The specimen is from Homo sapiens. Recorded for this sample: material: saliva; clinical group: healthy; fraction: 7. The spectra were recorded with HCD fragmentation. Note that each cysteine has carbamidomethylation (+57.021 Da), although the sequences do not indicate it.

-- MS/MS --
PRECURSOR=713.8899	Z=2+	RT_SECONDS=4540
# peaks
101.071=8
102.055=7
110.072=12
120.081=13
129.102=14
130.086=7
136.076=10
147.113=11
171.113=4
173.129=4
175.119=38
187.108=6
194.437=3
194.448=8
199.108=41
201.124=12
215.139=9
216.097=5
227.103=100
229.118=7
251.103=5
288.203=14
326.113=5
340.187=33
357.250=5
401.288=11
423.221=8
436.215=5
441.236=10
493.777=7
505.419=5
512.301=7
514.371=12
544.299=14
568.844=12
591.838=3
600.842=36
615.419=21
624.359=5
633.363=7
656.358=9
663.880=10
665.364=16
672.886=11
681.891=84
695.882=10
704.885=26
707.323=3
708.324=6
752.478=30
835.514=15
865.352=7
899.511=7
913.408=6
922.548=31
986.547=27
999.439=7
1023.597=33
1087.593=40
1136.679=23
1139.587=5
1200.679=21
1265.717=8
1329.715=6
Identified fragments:
m/z 175.119: y1
m/z 288.203: y2
m/z 401.288: y3
m/z 514.371: y4
m/z 615.419: y5
m/z 752.478: y6
m/z 899.511: y7
m/z 986.547: y8
m/z 493.777: y8++
m/z 1087.593: y9
m/z 544.299: y9++
m/z 1200.679: y10
m/z 600.842: y10++
m/z 1329.715: y11
m/z 665.364: y11++
m/z 227.103: b2
m/z 340.187: b3
m/z 441.236: b4
m/z 913.408: b8
m/z 1139.587: b10
m/z 835.514: y7-CH4SO
m/z 922.548: y8-CH4SO
m/z 1023.597: y9-CH4SO
m/z 512.301: y9-CH4SO++
m/z 1136.679: y10-CH4SO
m/z 568.844: y10-CH4SO++
m/z 591.838: y10-H2O++
m/z 1265.717: y11-CH4SO
m/z 633.363: y11-CH4SO++
m/z 656.358: y11-H2O++
m/z 423.221: b4-H2O
m/z 199.108: a2
m/z 681.891: parent-CH4SO++
m/z 704.885: parent-H2O++
m/z 215.139: LT internal
m/z 102.055: imm(E)
m/z 110.072: imm(H)
Putative peptide: PELTSM[+15.9949]HTLLLR - confident, 99%
PTMs: oxidation on M6; Theoretical neutral mass: 1425.7650 Da; Mass error: +0.2 ppm; Bonds covered: 11 of 11; Taxon: Homo sapiens; Observed mass: 1425.765 Da